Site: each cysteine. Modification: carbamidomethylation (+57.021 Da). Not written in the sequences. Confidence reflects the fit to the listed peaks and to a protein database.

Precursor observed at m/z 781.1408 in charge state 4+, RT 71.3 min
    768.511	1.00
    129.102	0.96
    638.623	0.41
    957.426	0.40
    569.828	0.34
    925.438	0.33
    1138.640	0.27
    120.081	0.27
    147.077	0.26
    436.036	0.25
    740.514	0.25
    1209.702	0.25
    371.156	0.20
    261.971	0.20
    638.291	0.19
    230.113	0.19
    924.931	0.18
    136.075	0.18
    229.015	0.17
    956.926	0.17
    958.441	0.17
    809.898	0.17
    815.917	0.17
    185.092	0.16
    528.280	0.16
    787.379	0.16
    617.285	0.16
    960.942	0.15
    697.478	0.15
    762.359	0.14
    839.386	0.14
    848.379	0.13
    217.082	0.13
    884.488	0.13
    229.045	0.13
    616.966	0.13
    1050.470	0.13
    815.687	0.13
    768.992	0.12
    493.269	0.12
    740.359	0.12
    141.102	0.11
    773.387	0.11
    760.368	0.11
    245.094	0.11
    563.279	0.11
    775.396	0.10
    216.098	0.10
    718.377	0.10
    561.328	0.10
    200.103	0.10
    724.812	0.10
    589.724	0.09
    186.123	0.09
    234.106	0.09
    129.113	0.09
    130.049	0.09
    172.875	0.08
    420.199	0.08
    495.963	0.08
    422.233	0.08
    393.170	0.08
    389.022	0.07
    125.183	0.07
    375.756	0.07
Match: KRVIISAPSADAPM(ox)FVM(ox)GVNHEKYDNSL, 60%; else something else, 40%
Neutral mass: 3120.534 Da
Identified fragments: {"120.081": "imm(F)", "129.113": "imm(R)", "136.075": "imm(Y)", "371.156": "int. PSAD", "375.756": "b7-H2O++", "561.328": "b11-NH3++", "569.828": "b11++", "638.291": "y11++", "697.478": "b6", "718.377": "b14-H2O++", "740.514": "a7", "768.511": "b7", "924.931": "y16-CH4SO++", "925.438": "y16-CH4SO++ iso1", "956.926": "y16++", "1138.640": "b11", "1209.702": "b12"}

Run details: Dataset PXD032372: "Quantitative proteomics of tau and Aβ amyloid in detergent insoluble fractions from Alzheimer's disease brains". Species sampled: Homo sapiens. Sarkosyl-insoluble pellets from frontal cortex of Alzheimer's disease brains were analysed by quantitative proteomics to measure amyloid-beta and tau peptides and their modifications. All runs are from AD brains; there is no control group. Sample details: material: frontal cortex; clinical group: Alzheimer's disease. Enzyme: Lys-N. Data were collected with HCD fragmentation on Orbitrap Eclipse.